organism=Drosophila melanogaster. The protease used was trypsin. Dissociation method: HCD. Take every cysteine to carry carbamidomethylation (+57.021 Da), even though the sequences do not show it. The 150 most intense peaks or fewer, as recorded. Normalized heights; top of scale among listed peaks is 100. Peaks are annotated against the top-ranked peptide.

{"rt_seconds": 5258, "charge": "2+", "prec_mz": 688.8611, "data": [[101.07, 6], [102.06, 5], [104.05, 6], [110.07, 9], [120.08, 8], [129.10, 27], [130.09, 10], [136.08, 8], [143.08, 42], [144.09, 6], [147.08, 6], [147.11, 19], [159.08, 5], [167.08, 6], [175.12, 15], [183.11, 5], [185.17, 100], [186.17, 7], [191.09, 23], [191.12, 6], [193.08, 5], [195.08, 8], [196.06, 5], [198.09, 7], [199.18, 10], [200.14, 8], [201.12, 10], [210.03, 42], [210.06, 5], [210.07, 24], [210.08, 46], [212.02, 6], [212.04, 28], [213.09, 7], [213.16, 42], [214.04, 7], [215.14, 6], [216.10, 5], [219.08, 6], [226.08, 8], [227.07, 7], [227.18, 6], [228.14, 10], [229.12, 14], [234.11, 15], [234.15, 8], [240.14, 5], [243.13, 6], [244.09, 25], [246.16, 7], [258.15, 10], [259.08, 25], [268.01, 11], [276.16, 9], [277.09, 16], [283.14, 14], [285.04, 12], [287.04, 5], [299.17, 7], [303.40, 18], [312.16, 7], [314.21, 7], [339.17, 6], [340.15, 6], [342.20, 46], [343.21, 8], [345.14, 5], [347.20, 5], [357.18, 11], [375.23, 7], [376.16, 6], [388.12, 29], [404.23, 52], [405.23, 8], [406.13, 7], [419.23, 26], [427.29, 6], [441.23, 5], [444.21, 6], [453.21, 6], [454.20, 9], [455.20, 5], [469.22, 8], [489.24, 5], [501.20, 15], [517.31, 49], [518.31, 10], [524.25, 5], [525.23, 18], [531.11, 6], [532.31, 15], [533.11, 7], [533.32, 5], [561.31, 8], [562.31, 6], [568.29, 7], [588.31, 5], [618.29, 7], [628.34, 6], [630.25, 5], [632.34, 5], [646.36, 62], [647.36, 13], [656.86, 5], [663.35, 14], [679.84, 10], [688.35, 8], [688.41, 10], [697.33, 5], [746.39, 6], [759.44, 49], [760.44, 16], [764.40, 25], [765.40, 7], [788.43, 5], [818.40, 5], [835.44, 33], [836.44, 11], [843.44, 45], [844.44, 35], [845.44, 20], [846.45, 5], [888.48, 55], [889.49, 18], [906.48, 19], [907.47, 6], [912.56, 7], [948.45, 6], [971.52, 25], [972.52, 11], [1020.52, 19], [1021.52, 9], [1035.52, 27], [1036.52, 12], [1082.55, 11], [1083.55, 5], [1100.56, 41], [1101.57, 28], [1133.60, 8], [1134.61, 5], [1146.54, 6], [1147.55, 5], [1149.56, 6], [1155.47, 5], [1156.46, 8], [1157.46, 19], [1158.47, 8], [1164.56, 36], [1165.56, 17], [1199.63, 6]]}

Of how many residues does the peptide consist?
The peptide is 12 residues long.

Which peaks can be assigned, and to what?
y1 = 175.12; y2 = 246.16; y3 = 347.20; y4 = 404.23; y5 = 517.31; y6 = 646.36; y7 = 759.44; y8 = 888.48; y9 = 1035.52; y10 = 1164.56; b2 = 213.16; b3 = 342.20; b4 = 489.24; b5 = 618.29; y6-H2O = 628.34; y9-CH4SO = 971.52; y10-CH4SO = 1100.56; y11-CH4SO = 1199.63; a2 = 185.17; a3 = 314.21; parent-CH4SO++ = 656.86; int VEM[+15.9949] = 376.16; int EM[+15.9949]E-H2O = 388.12; int EM[+15.9949]E = 406.13; immonium E = 102.06; immonium M = 104.05; a2 iso1 = 186.17; b3 iso1 = 343.21; y4 iso1 = 405.23; y5 iso1 = 518.31; y6 iso1 = 647.36; y7 iso1 = 760.44; y8 iso1 = 889.49; y9-CH4SO iso1 = 972.52; y9 iso1 = 1036.52; y10-CH4SO iso1 = 1101.57; y10 iso1 = 1165.56

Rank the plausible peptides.
IVEM[+15.9949]ELELGTAR - 99%

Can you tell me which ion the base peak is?
Assignment for m/z 185.17: a2, i.e. the first 2 residues (IV), charge 1+, minus CO.

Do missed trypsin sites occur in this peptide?
None were missed.

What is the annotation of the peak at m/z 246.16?
m/z 246.16 is labelled y2, which refers to the last 2 residues (AR), charge 1+.

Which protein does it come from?
Probable cytochrome P450 12a5, mitochondrial (Cyp12a5, Q9VE01), residues 487 to 498; number of other genes with the same peptide: 1.